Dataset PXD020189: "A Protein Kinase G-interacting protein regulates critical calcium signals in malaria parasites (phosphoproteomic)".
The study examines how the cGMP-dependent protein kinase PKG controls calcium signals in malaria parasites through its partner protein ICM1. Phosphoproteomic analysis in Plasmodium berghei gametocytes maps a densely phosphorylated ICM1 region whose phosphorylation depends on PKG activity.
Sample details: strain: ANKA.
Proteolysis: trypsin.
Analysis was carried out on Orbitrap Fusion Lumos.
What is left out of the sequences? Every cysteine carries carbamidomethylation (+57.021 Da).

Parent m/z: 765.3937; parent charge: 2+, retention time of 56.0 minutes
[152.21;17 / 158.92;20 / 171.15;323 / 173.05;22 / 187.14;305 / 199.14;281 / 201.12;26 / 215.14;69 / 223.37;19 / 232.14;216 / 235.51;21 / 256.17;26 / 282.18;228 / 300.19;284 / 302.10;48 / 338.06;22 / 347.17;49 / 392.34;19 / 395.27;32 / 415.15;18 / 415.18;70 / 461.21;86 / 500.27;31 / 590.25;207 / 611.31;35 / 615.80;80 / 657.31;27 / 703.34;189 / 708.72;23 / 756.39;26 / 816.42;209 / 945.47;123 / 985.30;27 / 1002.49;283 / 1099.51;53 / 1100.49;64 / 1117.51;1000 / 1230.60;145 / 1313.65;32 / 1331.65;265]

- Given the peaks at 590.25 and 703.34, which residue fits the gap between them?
  The interval measures 113.09 and matches leucine or isoleucine (L/I), residue mass 113.08.

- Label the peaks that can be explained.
  232.14 = y2 +GR; 347.17 = y3 +D; 461.21 = y4 +N; 590.25 = y5 +E; 703.34 = y6 +I; 816.42 = y7 +L; 945.47 = y8 +E; 1002.49 = y9 +G; 1117.51 = y10 +N[Deamidated]; 1230.60 = y11 +L; 615.80 = y11 2+; 1331.65 = y12 +T; 199.14 = b2 +VV; 300.19 = b3 +T; 1099.51 = y10-H2O; 1100.49 = y10-NH3; 1313.65 = y12-H2O; 282.18 = b3-H2O; 395.27 = b4-H2O; 171.15 = a2; 756.39 = precursor-H2O 2+; 173.05 = internal N[Deamidated]G; 187.14 = internal TL-CO; 201.12 = internal VT; 215.14 = internal TL; 302.10 = internal N[Deamidated]GE; 415.18 = internal LN[Deamidated]GE

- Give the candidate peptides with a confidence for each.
  VVTLN[Deamidated]GELIENDGR
Posterior probability: 99%

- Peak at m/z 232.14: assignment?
  At m/z 232.14: y2, corresponding to the last 2 residues (GR), charge 1+.

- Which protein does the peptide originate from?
  Structural maintenance of chromosomes protein (PBANKA_1108700, A0A509ALR5), residues 760 to 773.